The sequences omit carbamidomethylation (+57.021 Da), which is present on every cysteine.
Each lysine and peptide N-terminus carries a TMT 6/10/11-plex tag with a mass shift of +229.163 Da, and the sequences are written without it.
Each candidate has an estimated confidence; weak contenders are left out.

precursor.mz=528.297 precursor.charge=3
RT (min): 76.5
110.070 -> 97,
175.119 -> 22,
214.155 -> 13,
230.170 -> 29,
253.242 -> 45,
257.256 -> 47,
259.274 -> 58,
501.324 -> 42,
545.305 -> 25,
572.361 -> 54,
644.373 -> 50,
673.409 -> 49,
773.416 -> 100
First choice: GLTATHEVEQLR
Match probability: 99%
Mods: only the fixed ones; Molecular formula: C65[13C]4H116N19[15N]O22; Theoretical neutral mass: 1581.8678 Da; Matched intensity: 74%; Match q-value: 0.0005; Species: Mytilus galloprovincialis; Neutral mass: 1581.869 Da
Identified fragments: {"imm(H)": 110.070, "y1+": 175.119, "cleaved tag": 230.170, "b3+": 501.324, "y4+": 545.305, "b4+": 572.361, "y5+": 644.373, "b5+": 673.409, "y6+": 773.416}

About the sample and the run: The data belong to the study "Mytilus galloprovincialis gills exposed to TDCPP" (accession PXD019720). Organism(s): Mytilus galloprovincialis. Cleaved with trypsin. The spectra were recorded on LTQ Orbitrap Elite.